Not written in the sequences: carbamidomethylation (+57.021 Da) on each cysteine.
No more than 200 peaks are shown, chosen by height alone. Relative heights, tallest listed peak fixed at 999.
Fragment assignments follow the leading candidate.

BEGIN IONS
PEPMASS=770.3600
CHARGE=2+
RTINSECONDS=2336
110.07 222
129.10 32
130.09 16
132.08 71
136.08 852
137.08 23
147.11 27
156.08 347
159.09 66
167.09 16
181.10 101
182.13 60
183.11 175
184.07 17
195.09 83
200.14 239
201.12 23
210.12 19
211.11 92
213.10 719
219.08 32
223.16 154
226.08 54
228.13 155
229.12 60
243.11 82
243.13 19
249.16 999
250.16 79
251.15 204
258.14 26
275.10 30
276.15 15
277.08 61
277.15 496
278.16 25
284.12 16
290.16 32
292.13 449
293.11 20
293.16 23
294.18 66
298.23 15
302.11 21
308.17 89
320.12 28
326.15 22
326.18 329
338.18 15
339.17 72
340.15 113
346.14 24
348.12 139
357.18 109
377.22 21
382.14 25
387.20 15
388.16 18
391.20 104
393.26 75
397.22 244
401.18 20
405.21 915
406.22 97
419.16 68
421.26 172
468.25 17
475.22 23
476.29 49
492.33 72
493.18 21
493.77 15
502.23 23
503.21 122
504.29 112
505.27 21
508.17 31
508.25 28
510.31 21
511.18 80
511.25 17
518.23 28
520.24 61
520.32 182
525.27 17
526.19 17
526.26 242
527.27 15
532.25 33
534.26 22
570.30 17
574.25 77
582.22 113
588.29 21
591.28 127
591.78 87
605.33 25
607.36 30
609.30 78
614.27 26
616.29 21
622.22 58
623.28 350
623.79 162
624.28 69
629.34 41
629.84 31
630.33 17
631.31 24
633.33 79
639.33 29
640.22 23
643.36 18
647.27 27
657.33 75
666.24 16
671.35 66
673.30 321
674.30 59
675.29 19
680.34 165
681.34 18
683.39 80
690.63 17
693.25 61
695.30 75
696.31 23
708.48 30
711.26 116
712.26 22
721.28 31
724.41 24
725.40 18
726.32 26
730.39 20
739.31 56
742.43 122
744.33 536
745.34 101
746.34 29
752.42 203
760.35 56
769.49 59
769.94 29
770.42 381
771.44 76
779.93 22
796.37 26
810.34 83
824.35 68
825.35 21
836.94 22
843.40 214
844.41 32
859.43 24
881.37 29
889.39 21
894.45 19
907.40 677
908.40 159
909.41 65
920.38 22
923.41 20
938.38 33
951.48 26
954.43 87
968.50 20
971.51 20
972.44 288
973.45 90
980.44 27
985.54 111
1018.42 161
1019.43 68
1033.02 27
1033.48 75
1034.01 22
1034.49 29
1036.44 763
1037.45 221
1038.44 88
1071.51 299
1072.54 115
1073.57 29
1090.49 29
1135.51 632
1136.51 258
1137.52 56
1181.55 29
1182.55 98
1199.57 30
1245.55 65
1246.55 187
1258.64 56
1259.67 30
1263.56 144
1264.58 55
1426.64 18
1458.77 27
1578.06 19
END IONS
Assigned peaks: y1 = 156.08 | y2 = 213.10 | y3 = 326.18 | y4 = 397.22 | y5 = 526.26 | y6 = 673.30 | y7 = 744.33 | y8 = 907.40 | y9 = 1036.44 | y10 = 1135.51 | y11 = 1263.56 | y12 = 1426.64 | b2 = 277.15 | b3 = 405.21 | b4 = 504.29 | b5 = 633.33 | y2-H2O = 195.09 | y3-H2O = 308.17 | y5-H2O = 508.25 | y6-CH4SO = 609.30 | y7-CH4SO = 680.34 | y7-H2O = 726.32 | y8-CH4SO = 843.40 | y8-H2O = 889.39 | y9-CH4SO = 972.44 | y9-H2O = 1018.42 | y10-CH4SO = 1071.51 | y11-CH4SO = 1199.57 | y11-H2O = 1245.55 | y11-NH3 = 1246.55 | y11-H2O(2+) = 623.28 | b3-H2O = 387.20 | b5-NH3 = 616.29 | a2 = 249.16 | a3 = 377.22 | a4 = 476.29 | a5 = 605.33 | int QV-CO = 200.14 | int VE-CO = 201.12 | int VE-H2O = 211.11 | int AM[+15.9949] = 219.08 | int QV = 228.13 | int VE = 229.12 | int M[+15.9949]E = 277.08 | int YQ = 292.13 | int QVE-H2O = 339.17 | int AM[+15.9949]E = 348.12 | int QVE = 357.18 | int YAM[+15.9949] = 382.14 | int YQV = 391.20 | int AM[+15.9949]EA = 419.16 | int EYAM[+15.9949] = 511.18 | int YQVE = 520.24 | immonium H = 110.07 | immonium Y = 136.08 | immonium Y isotope = 137.08 | a2 isotope = 250.16 | b2 isotope = 278.16 | y5 isotope = 527.27 | y11-H2O(2+) isotope = 623.79 | y6 isotope = 674.30 | y7-CH4SO isotope = 681.34 | y7 isotope = 745.34 | y7 2nd isotope = 746.34 | y8-CH4SO isotope = 844.41 | y8 isotope = 908.40 | y8 2nd isotope = 909.41 | y9-CH4SO isotope = 973.45 | y9-H2O isotope = 1019.43 | y9 isotope = 1037.45 | y9 2nd isotope = 1038.44 | y10 isotope = 1136.51 | y10 2nd isotope = 1137.52
Proposed peptide: LYQVEYAM[+15.9949]EAIGH
How sure: 0.99
Molecular formula: C69H102N16O22S
Calculated monoisotopic mass: 1538.7075 Da
Intensity explained: 69%
Source protein: Proteasome subunit alpha type-4 (PSMA4, P25789)
Position in protein: 18-30
Taxon: Homo sapiens
Measured neutral mass: 1538.705 Da

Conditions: The sample originates from Homo sapiens. The peptide ions were fragmented by HCD.